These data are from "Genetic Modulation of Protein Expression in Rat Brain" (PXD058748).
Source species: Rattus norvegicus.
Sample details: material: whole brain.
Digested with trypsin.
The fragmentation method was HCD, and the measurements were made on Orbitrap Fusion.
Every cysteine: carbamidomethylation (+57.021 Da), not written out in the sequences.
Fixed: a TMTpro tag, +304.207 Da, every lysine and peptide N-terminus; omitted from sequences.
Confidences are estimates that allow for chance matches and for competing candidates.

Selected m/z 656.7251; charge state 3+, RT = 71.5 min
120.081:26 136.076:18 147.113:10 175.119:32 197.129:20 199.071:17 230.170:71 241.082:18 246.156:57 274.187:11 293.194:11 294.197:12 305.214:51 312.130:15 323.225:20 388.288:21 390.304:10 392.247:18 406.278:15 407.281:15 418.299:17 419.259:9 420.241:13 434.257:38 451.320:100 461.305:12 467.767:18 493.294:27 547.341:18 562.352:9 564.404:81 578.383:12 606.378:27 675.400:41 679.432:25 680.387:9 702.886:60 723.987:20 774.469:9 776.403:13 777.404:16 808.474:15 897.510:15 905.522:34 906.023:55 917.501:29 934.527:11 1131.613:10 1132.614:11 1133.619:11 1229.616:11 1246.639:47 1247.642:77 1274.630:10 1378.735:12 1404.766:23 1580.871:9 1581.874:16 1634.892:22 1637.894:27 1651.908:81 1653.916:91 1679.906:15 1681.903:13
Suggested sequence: STIGRDLLEDLK
Estimated confidence: 99%
Next best: n/a
Modifications: only the fixed ones | Theoretical neutral mass: 1967.1548 Da | Mass error: -0.7 ppm | Bonds covered: 8 of 11 | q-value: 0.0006 | Taxon: Rattus norvegicus | Measured neutral mass: 1967.153 Da
Fragment assignments: y1 451.320; y2 564.404; y3 679.432; y4 808.474; b1 392.247; b2 493.294; b3 606.378; b6 934.527; b6(2+) 467.767; b10 1404.766; b10(2+) 702.886; b6-NH3 917.501; a3 578.383; cleaved tag 305.214